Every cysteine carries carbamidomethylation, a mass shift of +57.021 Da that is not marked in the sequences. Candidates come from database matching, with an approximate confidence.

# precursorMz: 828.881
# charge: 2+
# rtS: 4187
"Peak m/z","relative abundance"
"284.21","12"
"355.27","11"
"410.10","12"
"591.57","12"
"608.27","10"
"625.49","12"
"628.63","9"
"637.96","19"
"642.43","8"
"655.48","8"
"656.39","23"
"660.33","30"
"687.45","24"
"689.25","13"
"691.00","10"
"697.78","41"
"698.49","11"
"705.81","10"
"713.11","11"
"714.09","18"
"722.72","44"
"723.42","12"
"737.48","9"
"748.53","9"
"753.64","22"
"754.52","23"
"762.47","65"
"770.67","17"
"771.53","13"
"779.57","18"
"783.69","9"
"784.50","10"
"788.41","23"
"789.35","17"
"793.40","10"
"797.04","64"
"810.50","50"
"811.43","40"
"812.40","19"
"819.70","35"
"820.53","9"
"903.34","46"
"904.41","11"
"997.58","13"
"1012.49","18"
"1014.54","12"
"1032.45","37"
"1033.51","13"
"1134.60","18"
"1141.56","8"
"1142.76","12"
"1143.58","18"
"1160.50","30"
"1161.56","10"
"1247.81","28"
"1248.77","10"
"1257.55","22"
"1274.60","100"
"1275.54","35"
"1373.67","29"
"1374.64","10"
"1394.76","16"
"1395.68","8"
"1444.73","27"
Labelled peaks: {"y3+": 410.10, "y5+": 660.33, "y6+": 789.35, "y7+": 903.34, "y8+": 1032.45, "y9+": 1160.50, "y10+": 1274.60, "y10++": 637.96, "y11+": 1373.67, "y11++": 687.45, "y12+": 1444.73, "y12++": 722.72, "y13++": 779.57, "b3+": 284.21, "b6+": 625.49, "b7+": 754.52, "b9+": 997.58, "b10+": 1134.60, "b11+": 1247.81, "b12+": 1394.76, "b13++": 762.47, "y10-NH3+": 1257.55, "b7-NH3+": 737.48, "a4+": 355.27, "precursor-H2O++": 819.70, "y7+ isotope": 904.41, "y8+ isotope": 1033.51, "y9+ isotope": 1161.56, "b11+ isotope": 1248.77, "y10+ isotope": 1275.54, "y11+ isotope": 1374.64, "b12+ isotope": 1395.68}
Peptide matches:
1. VLAVNQENEHLM(+15.99)ED (prob. 99%)
Modifications: oxidation on M12
Chemical formula: C68H109N19O27S
Matched intensity: 59%
Backbone bonds with an ion: 13 of 13
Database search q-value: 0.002
Taxon: Homo sapiens
Neutral mass: 1655.747 Da
Residues the ladder does not order: none

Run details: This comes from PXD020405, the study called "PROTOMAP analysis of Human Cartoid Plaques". The sample derives from Homo sapiens. Experimental condition: material: carotid atherosclerotic plaque tissue; clinical group: carotid atherosclerosis; method: SDS-PAGE in-gel tryptic digest, label-free LC-MS/MS; fraction: gel band 5. The digest was prepared with trypsin. Fragmentation mode: CID. MS2 resolution: low (0.5 m/z tolerance).